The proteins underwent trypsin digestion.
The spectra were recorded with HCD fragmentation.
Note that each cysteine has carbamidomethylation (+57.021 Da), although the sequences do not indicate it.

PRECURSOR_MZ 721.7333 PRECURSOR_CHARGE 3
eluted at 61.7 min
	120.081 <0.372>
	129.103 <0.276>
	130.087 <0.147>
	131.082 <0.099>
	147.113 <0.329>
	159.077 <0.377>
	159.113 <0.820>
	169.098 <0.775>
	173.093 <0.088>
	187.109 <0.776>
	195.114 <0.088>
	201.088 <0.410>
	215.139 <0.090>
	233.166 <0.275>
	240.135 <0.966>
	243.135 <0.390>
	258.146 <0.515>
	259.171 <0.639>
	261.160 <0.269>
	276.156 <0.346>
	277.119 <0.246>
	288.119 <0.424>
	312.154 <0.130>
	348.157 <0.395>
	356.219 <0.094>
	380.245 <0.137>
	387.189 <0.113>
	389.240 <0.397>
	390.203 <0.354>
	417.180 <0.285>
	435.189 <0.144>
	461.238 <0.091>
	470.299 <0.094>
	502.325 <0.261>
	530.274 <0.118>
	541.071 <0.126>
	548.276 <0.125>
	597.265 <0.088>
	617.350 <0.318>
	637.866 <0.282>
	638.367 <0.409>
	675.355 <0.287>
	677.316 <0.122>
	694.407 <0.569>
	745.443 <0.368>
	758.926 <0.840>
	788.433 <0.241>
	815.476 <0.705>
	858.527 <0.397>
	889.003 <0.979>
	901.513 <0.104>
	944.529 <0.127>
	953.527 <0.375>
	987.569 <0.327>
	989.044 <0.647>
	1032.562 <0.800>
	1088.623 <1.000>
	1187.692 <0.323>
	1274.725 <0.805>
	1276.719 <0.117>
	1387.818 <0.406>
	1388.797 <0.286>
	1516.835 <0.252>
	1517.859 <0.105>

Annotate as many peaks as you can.
147.11 is y1, 276.16 is y2, 389.24 is y3, 502.33 is y4, 617.35 is y5, 745.44 is y6, 858.53 is y7, 987.57 is y8, 1088.62 is y9, 1187.69 is y10, 1274.73 is y11, 637.87 is y11++, 1387.82 is y12, 694.41 is y12++, 1516.84 is y13, 758.93 is y13++, 815.48 is y14++, 889.00 is y15++, 953.53 is y16++, 989.04 is y17++, 1032.56 is y18++, 187.11 is b2, 258.15 is b3, 387.19 is b4, 944.53 is b17++, 129.10 is y1-H2O, 130.09 is y1-NH3, 169.10 is b2-H2O, 240.14 is b3-H2O, 159.11 is a2, 131.08 is internal SA-CO, 159.08 is internal SA, 173.09 is internal AE-CO, 201.09 is internal AE, 215.14 is internal LE-CO, 233.17 is internal FL-CO, 243.14 is internal LE, 261.16 is internal FL, 277.12 is internal EF, 288.12 is internal SAE, 348.16 is internal AEF, 356.22 is internal LEL, 390.20 is internal EFL, 435.19 is internal SAEF, 461.24 is internal AEFL, 470.30 is internal LKDI, 120.08 is imm. F, 638.37 is y11++ 13C

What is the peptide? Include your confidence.
VSAEFLELSVTELKDIIEK
How sure: 0.99

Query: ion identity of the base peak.
m/z 1088.623 is identified as y9, representing the last 9 residues (TELKDIIEK), charge 1+.

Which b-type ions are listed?
b2, b3, b4 and b17.

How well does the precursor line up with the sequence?
Since the calculated m/z is 721.7313, the error works out to +2.7 ppm.